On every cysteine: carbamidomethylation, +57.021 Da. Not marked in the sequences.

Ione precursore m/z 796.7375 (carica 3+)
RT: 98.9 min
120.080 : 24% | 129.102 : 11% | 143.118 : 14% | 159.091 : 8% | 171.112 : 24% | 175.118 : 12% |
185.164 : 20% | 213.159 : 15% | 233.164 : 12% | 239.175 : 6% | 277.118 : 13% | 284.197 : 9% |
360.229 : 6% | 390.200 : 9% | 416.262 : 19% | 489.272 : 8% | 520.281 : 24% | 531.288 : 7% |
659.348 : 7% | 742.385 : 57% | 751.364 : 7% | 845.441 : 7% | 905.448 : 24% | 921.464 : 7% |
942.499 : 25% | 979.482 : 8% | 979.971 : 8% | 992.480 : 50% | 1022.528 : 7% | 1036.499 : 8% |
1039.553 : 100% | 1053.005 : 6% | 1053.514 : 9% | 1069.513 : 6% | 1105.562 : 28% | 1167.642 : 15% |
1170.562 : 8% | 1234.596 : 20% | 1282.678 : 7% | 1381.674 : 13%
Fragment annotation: 175.118 = y1+, 416.262 = y4+, 531.288 = y5+, 659.348 = y6+, 845.441 = y8+, 942.499 = y9+, 1039.553 = y10+, 520.281 = y10++, 1167.642 = y11+, 1282.678 = y12+, 979.482 = y19++, 1053.005 = y20++, 171.112 = b2+, 284.197 = b3+, 1036.499 = b20++, 1022.528 = y10-NH3+, 143.118 = a2+, 120.080 = imm F, 1053.514 = y20++ isotope
ID: VALFGNDGANFDKPPSVQDVAAR (prob. 99%)
Monoisotopic mass: 2387.1870 Da; Matched intensity: 50%; Protein's organism: Mycobacterium tuberculosis; Order taken from the database: V1-A2, G5-F11, S16-V17
Probably co-isolated: VLFELSYPNEGVAR [z=2] - 213.159 = b2+, 360.229 = b3+, 489.272 = b4+, 742.385 = y7+, 905.448 = y8+, 992.480 = y9+, 1105.562 = y10+, 1381.674 = y12+

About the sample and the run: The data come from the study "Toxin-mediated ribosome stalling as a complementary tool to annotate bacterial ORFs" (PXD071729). Sample source (organism): Mycobacterium tuberculosis H37Rv. Digestion: trypsin. Instrument = Orbitrap Eclipse.